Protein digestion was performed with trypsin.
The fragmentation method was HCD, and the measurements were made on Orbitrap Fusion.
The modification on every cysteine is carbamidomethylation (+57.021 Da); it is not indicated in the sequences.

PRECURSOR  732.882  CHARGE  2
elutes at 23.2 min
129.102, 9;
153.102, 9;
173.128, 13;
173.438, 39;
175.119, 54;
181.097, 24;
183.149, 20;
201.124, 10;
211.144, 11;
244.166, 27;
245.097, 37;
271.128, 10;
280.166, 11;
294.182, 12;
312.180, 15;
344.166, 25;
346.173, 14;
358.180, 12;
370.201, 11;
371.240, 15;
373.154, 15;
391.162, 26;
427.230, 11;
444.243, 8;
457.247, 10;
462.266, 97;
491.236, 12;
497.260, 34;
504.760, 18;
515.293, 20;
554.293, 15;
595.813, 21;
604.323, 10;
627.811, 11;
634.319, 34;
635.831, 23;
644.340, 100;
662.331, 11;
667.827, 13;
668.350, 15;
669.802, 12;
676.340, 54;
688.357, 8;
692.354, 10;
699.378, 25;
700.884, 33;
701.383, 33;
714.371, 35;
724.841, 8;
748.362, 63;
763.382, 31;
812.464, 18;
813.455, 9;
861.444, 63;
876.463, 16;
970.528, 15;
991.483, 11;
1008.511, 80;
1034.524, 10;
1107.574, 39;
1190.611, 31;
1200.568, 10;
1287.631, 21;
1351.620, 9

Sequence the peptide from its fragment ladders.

The precursor is at m/z 732.882, its charge is 2+, and its neutral mass is 1463.749 Da.

y series, read from the C-terminus, beginning at water plus a proton (19.018):
y1 175.119: +156.101 = R
y2 312.180: +137.061 = H
y4 497.260: +185.080 = a mass that would fit A + N, or G + Q
y5 634.319: +137.059 = H
y6 748.362: +114.043 = N
y7 861.444: +113.082 = L/I
y8 1008.511: +147.067 = F
y9 1107.574: +99.063 = V
The whole peptide (MH+) lies 357.18 above the last y ion, matching a gap that this step does not resolve

b series from the N-terminal end, starting value H+ (1.007):
b2 211.144: +210.137 = a mass that would fit L/I + P
b3 358.180: +147.036 = M(+15.99)
b4 457.247: +99.067 = V
b5 604.323: +147.076 = F

So far the sequence reads [210.137 Da]M(ox)VFLNH[185.080 Da]HR, with masses in place of the unread parts. Any L could be I.

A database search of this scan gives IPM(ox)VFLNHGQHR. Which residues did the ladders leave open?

The gap of 210.137 is IP, calculated 210.137.
The gap of 185.080 is GQ, calculated 185.080.
The whole peptide comes to 1463.746 Da, against 1463.749 measured.

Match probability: 0.99
Peak identities: 175.119 (y1), 183.149 (a2), 211.144 (b2), 294.182 (b3-CH4SO), 312.180 (y2), 344.166 (int PM(ox)V), 358.180 (b3), 457.247 (b4), 491.236 (int PM(ox)VF), 497.260 (y4), 504.760 (y8²⁺), 554.293 (y9²⁺), 595.813 (y10-CH4SO²⁺), 604.323 (b5), 627.811 (y10²⁺), 634.319 (y5), 644.340 (y11-CH4SO²⁺), 667.827 (y11-NH3²⁺), 676.340 (y11²⁺), 700.884 (parent-CH4SO²⁺), 701.383 (parent-CH4SO²⁺ iso1), 748.362 (y6), 861.444 (y7), 991.483 (y8-NH3), 1008.511 (y8), 1107.574 (y9), 1190.611 (y10-CH4SO)